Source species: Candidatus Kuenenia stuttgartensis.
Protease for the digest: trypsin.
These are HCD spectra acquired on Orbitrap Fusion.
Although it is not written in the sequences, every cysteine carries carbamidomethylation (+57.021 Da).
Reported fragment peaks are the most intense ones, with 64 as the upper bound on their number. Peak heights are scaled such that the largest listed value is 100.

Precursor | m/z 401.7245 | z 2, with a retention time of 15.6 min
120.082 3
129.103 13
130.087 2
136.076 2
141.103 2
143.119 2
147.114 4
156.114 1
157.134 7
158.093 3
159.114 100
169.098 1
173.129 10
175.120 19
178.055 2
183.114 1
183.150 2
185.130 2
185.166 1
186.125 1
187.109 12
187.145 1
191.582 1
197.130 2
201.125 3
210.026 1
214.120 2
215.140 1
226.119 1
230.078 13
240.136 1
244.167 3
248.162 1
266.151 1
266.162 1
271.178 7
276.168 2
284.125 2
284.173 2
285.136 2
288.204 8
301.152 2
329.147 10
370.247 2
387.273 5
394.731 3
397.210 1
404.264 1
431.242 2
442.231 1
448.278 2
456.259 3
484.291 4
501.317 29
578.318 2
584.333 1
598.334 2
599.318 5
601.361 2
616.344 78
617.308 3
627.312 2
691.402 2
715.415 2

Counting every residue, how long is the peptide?
Its length is 7 residues.

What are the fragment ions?
159.114 = a2; 616.344 = y5; 501.317 = y4; 175.120 = y1; 230.078 = int(DN); 187.109 = b2; 329.147 = int(VDN); 288.204 = y2; 271.178 = y2-NH3; 387.273 = y3; 599.318 = y5-NH3; 484.291 = y4-NH3; 158.093 = y1-NH3; 598.334 = y5-H2O; 715.415 = y6; 214.120 = int(NV); 284.125 = b3-H2O; 370.247 = y3-NH3; 186.125 = int(NV-CO); 169.098 = b2-H2O; 442.231 = int(DNVI)

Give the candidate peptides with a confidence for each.
SVDNVIR, firm